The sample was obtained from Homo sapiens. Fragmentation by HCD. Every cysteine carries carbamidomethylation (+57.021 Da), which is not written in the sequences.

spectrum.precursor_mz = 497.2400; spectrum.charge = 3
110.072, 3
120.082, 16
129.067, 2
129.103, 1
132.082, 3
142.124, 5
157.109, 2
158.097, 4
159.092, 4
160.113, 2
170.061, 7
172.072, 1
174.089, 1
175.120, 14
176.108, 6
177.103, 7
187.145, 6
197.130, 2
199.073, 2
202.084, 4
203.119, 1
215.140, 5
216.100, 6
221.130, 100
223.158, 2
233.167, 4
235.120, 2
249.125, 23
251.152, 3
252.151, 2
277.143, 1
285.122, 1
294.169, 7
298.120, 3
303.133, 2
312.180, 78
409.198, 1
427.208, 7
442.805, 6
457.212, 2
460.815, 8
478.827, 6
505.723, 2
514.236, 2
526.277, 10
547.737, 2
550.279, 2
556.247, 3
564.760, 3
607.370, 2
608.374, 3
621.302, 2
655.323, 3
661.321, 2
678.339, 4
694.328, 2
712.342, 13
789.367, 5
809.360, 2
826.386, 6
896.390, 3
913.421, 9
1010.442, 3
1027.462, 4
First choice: TFITNSNGEVDHR
P(correct): 0.99
Other possibilities: nothing close
PTMs: none; Precursor mass error: +1.6 ppm; Explained intensity: 78%; Cleavages seen: 11 of 12; From protein: Zinc finger protein 281 (ZNF281, Q9Y2X9); Residues: 848-860; Protein's organism: Homo sapiens; Precursor neutral mass: 1488.698 Da
Fragment matches: immonium H (110.072), immonium F (120.082), y(1)-H2O (157.109), int. NG (172.072), int. NS-CO (174.089), y(1) (175.120), int. IT-CO (187.145), int. IT-H2O (197.130), int. NS (202.084), int. IT (215.140), int. TN (216.100), a(2) (221.130), b(2) (249.125), int. TNS-H2O (285.122), y(2)-H2O (294.169), int. TNS (303.133), y(2) (312.180), y(3)-H2O (409.198), y(3) (427.208), y(8)++ (457.212), y(9)-NH3++ (505.723), y(9)++ (514.236), y(4) (526.277), y(10)-NH3++ (556.247), y(10)++ (564.760), y(11)++ (621.302), y(5) (655.323), y(6)-H2O (694.328), y(6) (712.342), y(7)-NH3 (809.360), y(7) (826.386), y(8)-NH3 (896.390), y(8) (913.421), y(9)-NH3 (1010.442), y(9) (1027.462)